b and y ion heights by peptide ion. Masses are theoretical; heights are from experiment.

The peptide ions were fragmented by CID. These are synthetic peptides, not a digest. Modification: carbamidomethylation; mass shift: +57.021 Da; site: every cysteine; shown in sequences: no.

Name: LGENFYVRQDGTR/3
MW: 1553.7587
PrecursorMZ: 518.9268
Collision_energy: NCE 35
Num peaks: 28
167.10 1 y3^2+
171.11 4 b2
175.12 1 y1
276.17 1 y2
288.64 1 y5^2+
300.16 2 b3
333.19 5 y3
366.69 13 y6^2+
414.20 2 b4
416.23 10 y7^2+
448.22 1 y4
490.25 1 b8^2+
497.76 29 y8^2+
554.28 1 b9^2+
561.27 1 b5
571.29 10 y9^2+
576.27 2 y5
611.80 3 b10^2+
628.31 18 y10^2+
640.31 1 b11^2+
690.83 1 b12^2+
692.83 28 y11^2+
721.34 100 y12^2+
724.33 1 b6
732.37 1 y6
823.40 1 b7
979.50 1 b8
994.51 1 y8

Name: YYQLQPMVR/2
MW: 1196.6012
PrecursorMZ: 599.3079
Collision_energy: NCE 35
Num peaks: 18
175.12 7 y1
274.19 4 y2
327.13 15 b2
372.22 6 y6^2+
405.23 6 y3
436.24 18 y7^2+
455.19 33 b3
502.28 100 y4
517.78 8 y8^2+
568.28 61 b4
630.34 37 y5
696.34 56 b5
743.42 33 y6
793.39 1 b6
871.48 30 y7
924.43 2 b7
1023.50 15 b8
1034.55 3 y8

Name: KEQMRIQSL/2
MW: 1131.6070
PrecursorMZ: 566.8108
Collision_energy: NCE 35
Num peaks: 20
219.13 10 y2
258.14 8 b2
337.18 1 b5^2+
347.19 5 y3
374.21 1 y6^2+
386.20 2 b3
393.72 8 b6^2+
438.24 1 y7^2+
457.75 45 b7^2+
460.28 1 y4
501.26 55 b8^2+
502.76 5 y8^2+
517.24 5 b4
616.38 18 y5
673.35 15 b5
747.42 27 y6
786.43 17 b6
875.48 78 y7
914.49 12 b7
1004.52 100 y8

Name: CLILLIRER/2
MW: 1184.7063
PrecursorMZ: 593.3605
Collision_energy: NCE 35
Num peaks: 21
175.12 22 y1
274.12 41 b2
287.18 6 y4^2+
304.16 12 y2
343.72 4 y5^2+
387.21 100 b3
400.26 20 y6^2+
456.80 29 y7^2+
460.26 21 y3
500.29 32 b4
506.30 10 b8^2+
513.35 29 y8^2+
573.35 34 y4
613.37 14 b5
686.43 34 y5
726.46 8 b6
799.51 24 y6
882.56 17 b7
912.60 17 y7
1011.60 82 b8
1025.68 1 y8

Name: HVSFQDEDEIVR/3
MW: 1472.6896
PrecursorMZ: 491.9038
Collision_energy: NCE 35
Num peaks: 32
175.12 23 y1
236.12 4 b4^2+
237.13 8 b2
258.66 3 y4^2+
274.19 53 y2
300.15 43 b5^2+
316.17 17 y5^2+
324.17 6 b3
357.66 28 b6^2+
380.70 12 y6^2+
387.27 50 y3
422.19 87 b7^2+
438.21 20 y7^2+
471.24 41 b4
479.70 72 b8^2+
502.24 3 y8^2+
516.31 38 y4
544.22 55 b9^2+
575.77 1 y9^2+
599.29 63 b5
600.76 59 b10^2+
619.29 2 y10^2+
631.34 100 y5
650.30 72 b11^2+
714.32 28 b6
760.38 16 y6
843.36 16 b7
875.41 34 y7
958.39 6 b8
1003.47 1 y8
1087.43 8 b9
1200.52 3 b10

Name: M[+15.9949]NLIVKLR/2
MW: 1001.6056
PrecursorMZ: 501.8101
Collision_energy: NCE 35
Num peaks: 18
175.12 15 y1
258.19 1 y4^2+
262.09 41 b2
288.20 22 y2
358.21 5 b6^2+
371.27 8 y6^2+
375.17 58 b3
414.75 2 b7^2+
416.30 40 y3
428.29 8 y7^2+
488.25 22 b4
515.37 76 y4
587.32 6 b5
628.45 100 y5
715.42 3 b6
741.53 32 y6
828.50 11 b7
855.58 8 y7

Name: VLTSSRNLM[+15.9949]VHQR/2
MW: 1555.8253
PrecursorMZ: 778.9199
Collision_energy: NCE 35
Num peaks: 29
303.18 16 y2
314.21 2 b3
379.71 3 b7^2+
400.22 13 y6^2+
401.24 2 b4
436.25 14 b8^2+
440.24 67 y3
457.24 3 y7^2+
488.27 4 b5
535.29 6 y8^2+
539.30 46 y4
559.31 10 b10^2+
578.80 18 y9^2+
622.32 75 y10^2+
627.83 27 b11^2+
644.37 59 b6
672.84 39 y11^2+
686.34 18 y5
691.86 98 b12^2+
729.39 99 y12^2+
758.42 84 b7
799.42 28 y6
871.50 30 b8
913.47 42 y7
1018.53 18 b9
1117.60 48 b10
1156.60 5 y9
1254.66 56 b11
1382.72 100 b12

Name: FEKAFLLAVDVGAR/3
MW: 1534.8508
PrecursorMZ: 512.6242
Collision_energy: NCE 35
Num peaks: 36
152.09 1 y3^2+
175.12 10 y1
201.63 1 y4^2+
238.63 1 b4^2+
246.16 14 y2
259.14 1 y5^2+
277.12 5 b2
303.18 96 y3
308.67 24 y6^2+
312.16 1 b5^2+
344.19 21 y7^2+
368.71 6 b6^2+
400.73 17 y8^2+
402.25 100 y4
405.21 16 b3
425.25 41 b7^2+
457.28 2 y9^2+
460.77 90 b8^2+
476.25 7 b4
517.27 23 y5
566.33 1 y11^2+
567.81 81 b10^2+
616.34 87 y6
617.35 97 b11^2+
623.32 7 b5
630.38 7 y12^2+
687.38 44 y7
694.90 2 y13^2+
736.40 26 b6
800.46 6 y8
849.49 24 b7
913.55 1 y9
920.52 38 b8
1019.59 1 b9
1060.61 1 y10
1134.62 5 b10

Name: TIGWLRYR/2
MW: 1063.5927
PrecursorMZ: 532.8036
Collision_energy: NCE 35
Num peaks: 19
175.12 29 y1
215.14 22 b2
272.16 11 b3
304.19 6 y4^2+
338.18 34 y2
364.22 2 b6^2+
397.23 25 y5^2+
425.74 100 y6^2+
445.75 8 b7^2+
458.24 13 b4
482.28 42 y7^2+
494.28 24 y3
571.32 5 b5
607.37 24 y4
727.42 40 b6
793.45 7 y5
850.47 60 y6
890.49 44 b7
963.55 1 y7

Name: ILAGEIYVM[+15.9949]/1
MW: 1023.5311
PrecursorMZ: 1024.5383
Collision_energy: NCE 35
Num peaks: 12
298.21 1 b3
355.23 1 b4
428.18 13 y3
484.28 17 b5
541.27 13 y4
597.36 29 b6
670.31 1 y5
727.33 9 y6
760.42 57 b7
798.37 21 y7
859.49 100 b8
911.45 2 y8